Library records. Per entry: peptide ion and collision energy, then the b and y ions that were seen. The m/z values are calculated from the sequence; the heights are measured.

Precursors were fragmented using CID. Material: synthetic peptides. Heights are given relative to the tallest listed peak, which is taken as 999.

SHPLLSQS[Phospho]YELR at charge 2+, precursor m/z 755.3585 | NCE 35
BEGIN PEAKS
mz 225.10 abund 320 (b2)
mz 288.20 abund 130 (y2)
mz 322.15 abund 50 (b3)
mz 417.25 abund 60 (y3)
mz 435.24 abund 150 (b4)
mz 438.19 abund 10 (y6 2+)
mz 465.71 abund 30 (b8 2+)
mz 481.70 abund 20 (y7 2+)
mz 538.24 abund 50 (y8 2+)
mz 547.24 abund 30 (b9 2+)
mz 548.32 abund 290 (b5)
mz 580.31 abund 170 (y4)
mz 594.79 abund 679 (y9 2+)
mz 635.35 abund 100 (b6)
mz 643.31 abund 959 (y10 2+)
mz 668.30 abund 40 (b11 2+)
mz 747.31 abund 230 (y5)
mz 763.41 abund 40 (b7)
mz 875.37 abund 20 (y6)
mz 930.41 abund 20 (b8)
mz 962.40 abund 350 (y7)
mz 1075.48 abund 150 (y8)
mz 1093.47 abund 10 (b9)
mz 1188.57 abund 290 (y9)
mz 1222.51 abund 80 (b10)
mz 1285.62 abund 999 (y10)
mz 1335.60 abund 50 (b11)
END PEAKS

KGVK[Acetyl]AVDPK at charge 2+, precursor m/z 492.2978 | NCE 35
BEGIN PEAKS
mz 147.11 abund 10 (y1)
mz 186.12 abund 140 (b2)
mz 228.15 abund 20 (b4 2+)
mz 244.17 abund 549 (y2)
mz 399.74 abund 20 (y7 2+)
mz 419.25 abund 50 (b8 2+)
mz 428.25 abund 30 (y8 2+)
mz 699.40 abund 10 (y6)
mz 740.43 abund 999 (b7)
mz 798.47 abund 50 (y7)
mz 837.48 abund 80 (b8)
mz 855.49 abund 80 (y8)
END PEAKS

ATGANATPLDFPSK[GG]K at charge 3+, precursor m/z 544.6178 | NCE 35
BEGIN PEAKS
mz 173.09 abund 80 (b2)
mz 230.11 abund 10 (b3)
mz 287.17 abund 230 (y4 2+)
mz 301.15 abund 30 (b4)
mz 360.71 abund 210 (y5 2+)
mz 415.19 abund 40 (b5)
mz 418.22 abund 50 (y6 2+)
mz 474.76 abund 10 (y7 2+)
mz 476.28 abund 60 (y3)
mz 486.23 abund 60 (b6)
mz 523.29 abund 440 (y8 2+)
mz 573.34 abund 599 (y4)
mz 587.28 abund 40 (b7)
mz 609.33 abund 90 (y10 2+)
mz 666.35 abund 240 (y11 2+)
mz 684.33 abund 20 (b8)
mz 701.87 abund 110 (y12 2+)
mz 720.40 abund 90 (y5)
mz 730.38 abund 999 (y13 2+)
mz 780.90 abund 70 (y14 2+)
mz 797.42 abund 10 (b9)
mz 835.43 abund 80 (y6)
mz 912.44 abund 140 (b10)
mz 1045.57 abund 60 (y8)
mz 1059.51 abund 30 (b11)
END PEAKS

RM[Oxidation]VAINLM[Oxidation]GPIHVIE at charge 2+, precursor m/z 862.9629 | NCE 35
BEGIN PEAKS
mz 403.21 abund 10 (b3)
mz 474.25 abund 20 (b4)
mz 497.27 abund 70 (y4)
mz 558.29 abund 20 (b10 2+)
mz 569.80 abund 10 (y10 2+)
mz 587.33 abund 70 (b5)
mz 610.36 abund 10 (y5)
mz 614.83 abund 20 (b11 2+)
mz 626.34 abund 20 (y11 2+)
mz 661.86 abund 30 (y12 2+)
mz 683.36 abund 849 (b12 2+)
mz 701.38 abund 699 (b6)
mz 707.41 abund 30 (y6)
mz 711.39 abund 20 (y13 2+)
mz 732.89 abund 999 (b13 2+)
mz 764.43 abund 70 (y7)
mz 784.91 abund 20 (y14 2+)
mz 789.44 abund 999 (b14 2+)
mz 814.46 abund 80 (b7)
mz 911.47 abund 30 (y8)
mz 961.50 abund 80 (b8)
mz 1018.52 abund 50 (b9)
mz 1024.55 abund 30 (y9)
mz 1138.59 abund 70 (y10)
mz 1228.65 abund 160 (b11)
mz 1251.68 abund 20 (y11)
mz 1322.71 abund 20 (y12)
END PEAKS

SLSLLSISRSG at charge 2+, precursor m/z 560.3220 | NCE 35
BEGIN PEAKS
mz 163.07 abund 84 (y2)
mz 201.12 abund 74 (b2)
mz 288.16 abund 53 (b3)
mz 319.17 abund 421 (y3)
mz 360.21 abund 32 (y7 2+)
mz 401.24 abund 84 (b4)
mz 406.20 abund 558 (y4)
mz 416.75 abund 21 (y8 2+)
mz 460.26 abund 84 (y9 2+)
mz 479.29 abund 536 (b9 2+)
mz 514.32 abund 736 (b5)
mz 516.81 abund 95 (y10 2+)
mz 519.29 abund 326 (y5)
mz 522.81 abund 999 (b10 2+)
mz 601.36 abund 147 (b6)
mz 606.32 abund 725 (y6)
mz 714.44 abund 126 (b7)
mz 719.40 abund 242 (y7)
mz 801.47 abund 210 (b8)
mz 832.49 abund 74 (y8)
mz 919.52 abund 242 (y9)
mz 957.57 abund 978 (b9)
END PEAKS

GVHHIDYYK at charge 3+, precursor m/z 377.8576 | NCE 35
BEGIN PEAKS
mz 147.11 abund 20 (y1)
mz 157.10 abund 60 (b2)
mz 216.11 abund 20 (b4 2+)
mz 272.65 abund 30 (b5 2+)
mz 294.16 abund 20 (b3)
mz 310.18 abund 20 (y2)
mz 330.17 abund 80 (b6 2+)
mz 351.18 abund 80 (y5 2+)
mz 411.70 abund 30 (b7 2+)
mz 419.71 abund 110 (y6 2+)
mz 431.21 abund 100 (b4)
mz 473.24 abund 90 (y3)
mz 488.24 abund 999 (y7 2+)
mz 493.23 abund 50 (b8 2+)
mz 588.27 abund 110 (y4)
mz 659.33 abund 20 (b6)
mz 701.35 abund 40 (y5)
mz 822.39 abund 30 (b7)
mz 838.41 abund 10 (y6)
END PEAKS

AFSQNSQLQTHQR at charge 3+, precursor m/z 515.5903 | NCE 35
BEGIN PEAKS
mz 219.11 abund 70 (b2)
mz 306.14 abund 10 (b3)
mz 499.26 abund 60 (y8 2+)
mz 556.28 abund 70 (y9 2+)
mz 620.31 abund 50 (y10 2+)
mz 663.83 abund 999 (y11 2+)
END PEAKS

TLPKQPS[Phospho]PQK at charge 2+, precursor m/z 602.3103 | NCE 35
BEGIN PEAKS
mz 215.14 abund 20 (b2)
mz 372.22 abund 50 (y3)
mz 446.72 abund 509 (y7 2+)
mz 495.24 abund 999 (y8 2+)
mz 539.22 abund 20 (y4)
mz 551.79 abund 10 (y9 2+)
mz 568.35 abund 70 (b5)
mz 636.28 abund 80 (y5)
mz 764.33 abund 20 (y6)
mz 892.43 abund 30 (y7)
mz 989.48 abund 120 (y8)
mz 1057.51 abund 20 (b9)
END PEAKS

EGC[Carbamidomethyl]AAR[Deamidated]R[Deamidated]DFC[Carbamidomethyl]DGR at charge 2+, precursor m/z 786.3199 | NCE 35
BEGIN PEAKS
mz 232.14 abund 60 (y2)
mz 347.10 abund 120 (b3)
mz 418.14 abund 20 (b4)
mz 489.18 abund 70 (b5)
mz 507.20 abund 250 (y4)
mz 577.75 abund 10 (y9 2+)
mz 613.27 abund 40 (y10 2+)
mz 646.26 abund 30 (b6)
mz 654.27 abund 220 (y5)
mz 693.29 abund 50 (y11 2+)
mz 721.80 abund 20 (y12 2+)
mz 769.29 abund 999 (y6)
mz 803.35 abund 20 (b7)
mz 918.37 abund 40 (b8)
mz 926.38 abund 430 (y7)
mz 1065.44 abund 40 (b9)
mz 1083.46 abund 220 (y8)
mz 1154.50 abund 90 (y9)
mz 1225.47 abund 60 (b10)
mz 1340.50 abund 40 (b11)
mz 1397.52 abund 10 (b12)
END PEAKS

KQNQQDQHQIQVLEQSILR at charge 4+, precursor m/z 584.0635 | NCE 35
BEGIN PEAKS
mz 175.12 abund 20 (y1)
mz 244.66 abund 10 (y4 2+)
mz 288.20 abund 110 (y2)
mz 308.69 abund 30 (y5 2+)
mz 371.20 abund 20 (b3)
mz 373.21 abund 30 (y6 2+)
mz 401.29 abund 180 (y3)
mz 416.87 abund 10 (b10 3+)
mz 429.76 abund 80 (y7 2+)
mz 459.56 abund 130 (b11 3+)
mz 488.32 abund 220 (y4)
mz 492.58 abund 300 (b12 3+)
mz 530.28 abund 430 (b13 3+)
mz 531.30 abund 20 (y13 3+)
mz 573.29 abund 370 (b14 3+)
mz 599.86 abund 30 (y10 2+)
mz 616.38 abund 350 (y5)
mz 624.81 abund 50 (b10 2+)
mz 644.99 abund 240 (b16 3+)
mz 682.68 abund 50 (b17 3+)
mz 688.84 abund 280 (b11 2+)
mz 720.38 abund 100 (b18 3+)
mz 738.37 abund 999 (b12 2+)
mz 742.35 abund 10 (b6)
mz 745.42 abund 330 (y6)
mz 794.91 abund 370 (b13 2+)
mz 796.45 abund 150 (y13 2+)
mz 858.50 abund 40 (y7)
mz 859.43 abund 170 (b14 2+)
mz 923.46 abund 20 (b15 2+)
mz 957.57 abund 40 (y8)
mz 966.98 abund 10 (b16 2+)
mz 1023.52 abund 10 (b17 2+)
END PEAKS

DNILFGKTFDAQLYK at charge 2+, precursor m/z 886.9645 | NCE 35
BEGIN PEAKS
mz 310.18 abund 150 (y2)
mz 343.16 abund 40 (b3)
mz 423.26 abund 170 (y3)
mz 518.78 abund 30 (b9 2+)
mz 551.32 abund 110 (y4)
mz 557.30 abund 10 (y9 2+)
mz 576.29 abund 10 (b10 2+)
mz 585.81 abund 20 (y10 2+)
mz 622.36 abund 559 (y5)
mz 659.35 abund 80 (y11 2+)
mz 675.84 abund 30 (b12 2+)
mz 732.38 abund 30 (b13 2+)
mz 737.38 abund 320 (y6)
mz 772.43 abund 400 (y13 2+)
mz 788.43 abund 260 (b7)
mz 813.91 abund 20 (b14 2+)
mz 829.45 abund 370 (y14 2+)
mz 985.50 abund 999 (y8)
mz 1036.55 abund 60 (b9)
mz 1151.57 abund 170 (b10)
mz 1170.62 abund 10 (y10)
mz 1222.61 abund 60 (b11)
mz 1350.67 abund 90 (b12)
mz 1463.75 abund 120 (b13)
mz 1626.82 abund 70 (b14)
END PEAKS